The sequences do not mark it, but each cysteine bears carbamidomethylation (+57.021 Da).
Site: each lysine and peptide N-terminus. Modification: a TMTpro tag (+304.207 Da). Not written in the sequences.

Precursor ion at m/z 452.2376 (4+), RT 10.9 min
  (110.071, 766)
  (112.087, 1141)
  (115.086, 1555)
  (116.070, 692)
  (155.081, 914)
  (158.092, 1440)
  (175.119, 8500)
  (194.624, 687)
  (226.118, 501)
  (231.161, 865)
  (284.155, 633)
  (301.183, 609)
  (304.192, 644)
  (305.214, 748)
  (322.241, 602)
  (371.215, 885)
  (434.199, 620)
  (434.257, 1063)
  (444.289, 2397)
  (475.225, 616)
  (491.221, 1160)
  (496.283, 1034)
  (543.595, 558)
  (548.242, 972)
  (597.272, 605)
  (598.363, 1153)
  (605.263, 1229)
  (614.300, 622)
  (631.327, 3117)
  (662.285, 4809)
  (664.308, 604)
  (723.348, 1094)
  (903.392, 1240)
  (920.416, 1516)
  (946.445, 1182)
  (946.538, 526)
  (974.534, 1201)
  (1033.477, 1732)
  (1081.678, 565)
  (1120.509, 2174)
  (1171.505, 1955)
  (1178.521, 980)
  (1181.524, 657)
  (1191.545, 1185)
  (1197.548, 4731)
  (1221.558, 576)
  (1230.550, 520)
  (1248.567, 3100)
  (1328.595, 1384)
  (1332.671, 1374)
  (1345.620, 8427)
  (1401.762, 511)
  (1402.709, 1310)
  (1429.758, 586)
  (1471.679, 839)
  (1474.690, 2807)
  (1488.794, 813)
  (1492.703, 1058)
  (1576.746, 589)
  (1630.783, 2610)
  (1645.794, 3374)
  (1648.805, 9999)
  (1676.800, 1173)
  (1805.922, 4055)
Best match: RPGASSGGR(+14.02)GGGGGSDR
Conf.: very likely
Competing matches: n/a
Molecular formula: C64[13C]7H121N27[15N]2O26; Monoisotopic mass: 1804.9213 Da; Precursor error: -0.0 ppm; Cleavages seen: 14 of 16; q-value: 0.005; Protein's organism: Mus musculus; Order taken from the database: S15-D16
Peaks accounted for:
  (110.071, 766) <unassigned>
  (112.087, 1141) <imm R-NH3>
  (115.086, 1555) <unassigned>
  (116.070, 692) <unassigned>
  (155.081, 914) <unassigned>
  (158.092, 1440) <y1-NH3+>
  (175.119, 8500) <y1+>
  (194.624, 687) <unassigned>
  (226.118, 501) <int. PGA>
  (231.161, 865) <b1++>
  (284.155, 633) <unassigned>
  (301.183, 609) <unassigned>
  (304.192, 644) <unassigned>
  (305.214, 748) <tag ion>
  (322.241, 602) <unassigned>
  (371.215, 885) <unassigned>
  (434.199, 620) <y4+>
  (434.257, 1063) <unassigned>
  (444.289, 2397) <unassigned>
  (475.225, 616) <unassigned>
  (491.221, 1160) <y5+>
  (496.283, 1034) <unassigned>
  (543.595, 558) <unassigned>
  (548.242, 972) <y6+>
  (597.272, 605) <unassigned>
  (598.363, 1153) <b3-NH3+>
  (605.263, 1229) <y7+>
  (614.300, 622) <unassigned>
  (631.327, 3117) <unassigned>
  (662.285, 4809) <y8+>
  (664.308, 604) <y16-H2O++>
  (723.348, 1094) <unassigned>
  (903.392, 1240) <unassigned>
  (920.416, 1516) <unassigned>
  (946.445, 1182) <y11+>
  (946.538, 526) <a8+>
  (974.534, 1201) <b8+>
  (1033.477, 1732) <y12+>
  (1081.678, 565) <unassigned>
  (1120.509, 2174) <y13+>
  (1171.505, 1955) <unassigned>
  (1178.521, 980) <unassigned>
  (1181.524, 657) <unassigned>
  (1191.545, 1185) <y14+>
  (1197.548, 4731) <unassigned>
  (1221.558, 576) <unassigned>
  (1230.550, 520) <y15-H2O+>
  (1248.567, 3100) <y15+>
  (1328.595, 1384) <y16-NH3+>
  (1332.671, 1374) <unassigned>
  (1345.620, 8427) <y16+>
  (1401.762, 511) <a14+>
  (1402.709, 1310) <unassigned>
  (1429.758, 586) <b14+>
  (1471.679, 839) <unassigned>
  (1474.690, 2807) <unassigned>
  (1488.794, 813) <unassigned>
  (1492.703, 1058) <unassigned>
  (1576.746, 589) <unassigned>
  (1630.783, 2610) <unassigned>
  (1645.794, 3374) <unassigned>
  (1648.805, 9999) <unassigned>
  (1676.800, 1173) <unassigned>
  (1805.922, 4055) <parent+>

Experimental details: The analysed material came from Mus musculus. Conditions of this sample: material: chondrocytes; extract: total protein (unenriched); fraction: 04. Peptides were generated by digestion with trypsin. Mass spectrometer: Orbitrap Fusion Lumos.